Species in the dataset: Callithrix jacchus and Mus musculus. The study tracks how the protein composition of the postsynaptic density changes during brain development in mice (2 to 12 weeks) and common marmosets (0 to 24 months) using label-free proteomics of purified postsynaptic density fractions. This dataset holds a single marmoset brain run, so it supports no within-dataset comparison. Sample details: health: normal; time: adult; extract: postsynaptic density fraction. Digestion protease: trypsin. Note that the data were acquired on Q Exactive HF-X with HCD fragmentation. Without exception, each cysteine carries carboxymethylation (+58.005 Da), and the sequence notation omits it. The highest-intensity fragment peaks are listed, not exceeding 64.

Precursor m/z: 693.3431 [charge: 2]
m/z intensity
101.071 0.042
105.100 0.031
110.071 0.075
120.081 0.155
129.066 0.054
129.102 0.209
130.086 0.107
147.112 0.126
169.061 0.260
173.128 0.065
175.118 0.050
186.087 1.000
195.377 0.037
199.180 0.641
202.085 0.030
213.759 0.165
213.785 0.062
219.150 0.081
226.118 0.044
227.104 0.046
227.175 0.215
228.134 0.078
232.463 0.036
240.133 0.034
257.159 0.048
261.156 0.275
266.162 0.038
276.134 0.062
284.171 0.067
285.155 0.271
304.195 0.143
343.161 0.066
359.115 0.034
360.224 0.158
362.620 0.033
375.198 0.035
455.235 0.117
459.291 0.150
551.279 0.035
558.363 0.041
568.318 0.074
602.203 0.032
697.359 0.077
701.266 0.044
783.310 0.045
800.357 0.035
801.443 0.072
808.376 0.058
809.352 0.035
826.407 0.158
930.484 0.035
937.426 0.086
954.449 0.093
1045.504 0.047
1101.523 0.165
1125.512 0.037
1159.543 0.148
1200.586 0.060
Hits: {"GQVFQEELGNHK": "confident, 99%"}
Formula: C60H92N18O20; Theoretical neutral mass: 1384.6735 Da; Explained intensity: 52%; Bond coverage: 9 of 11; Protein match: 2',3'-cyclic-nucleotide 3'-phosphodiesterase (CNP, A0A8I3X301); Measured neutral mass: 1384.672 Da; Specificity: one end was not made by the enzyme
Peaks accounted for:
186.087: b_2
285.155: b_3
169.061: b_2-NH3
129.102: y_1-H2O
1101.523: y_9
826.407: y_7
120.081: F immonium
147.112: y_1
455.235: y_4
130.086: y_1-NH3
954.449: y_8
937.426: y_8-NH3
228.134: QV internal
697.359: y_6
110.071: H immonium
568.318: y_5
284.171: y_2
276.134: FQ internal
1200.586: y_10
257.159: a_3
101.071: Q immonium
266.162: y_2-H2O
800.357: b_7-H2O